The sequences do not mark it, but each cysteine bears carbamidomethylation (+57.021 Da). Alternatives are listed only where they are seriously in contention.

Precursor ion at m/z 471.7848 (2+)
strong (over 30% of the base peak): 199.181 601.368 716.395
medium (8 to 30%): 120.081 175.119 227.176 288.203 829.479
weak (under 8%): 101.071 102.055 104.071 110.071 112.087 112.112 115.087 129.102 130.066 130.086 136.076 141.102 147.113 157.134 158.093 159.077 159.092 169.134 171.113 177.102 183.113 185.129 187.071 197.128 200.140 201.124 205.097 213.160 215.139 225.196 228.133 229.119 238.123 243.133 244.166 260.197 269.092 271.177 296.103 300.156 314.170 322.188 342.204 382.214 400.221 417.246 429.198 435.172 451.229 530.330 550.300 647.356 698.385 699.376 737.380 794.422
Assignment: LIDALEIR, confident, 99%
Modifications: none; Elemental formula: C42H75N11O13; Calculated monoisotopic mass: 941.5546 Da; Precursor mass error: +0.5 ppm
Assigned peaks: 175.12 y1 | 288.20 y2 | 417.25 y3 | 530.33 y4 | 601.37 y5 | 716.40 y6 | 829.48 y7 | 227.18 b2 | 342.20 b3 | 158.09 y1-NH3 | 271.18 y2-NH3 | 400.22 y3-NH3 | 698.39 y6-H2O | 199.18 a2 | 157.13 internal AL-CO | 159.08 internal DA-CO | 185.13 internal AL | 187.07 internal DA | 201.12 internal ID-CO | 215.14 internal LE-CO | 229.12 internal ID | 243.13 internal LE | 300.16 internal IDA | 314.17 internal ALE | 429.20 internal DALE | 102.06 immonium E | 112.09 immonium R-NH3

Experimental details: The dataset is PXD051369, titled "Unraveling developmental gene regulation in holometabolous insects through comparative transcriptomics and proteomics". This sample is of Bombyx mori origin. Recorded for this sample: material: whole animal; time: egg, freshly laid (white); stage: egg. Proteins were digested with trypsin. The peptide ions were fragmented by HCD; the mass spectrometer was Orbitrap Exploris 480.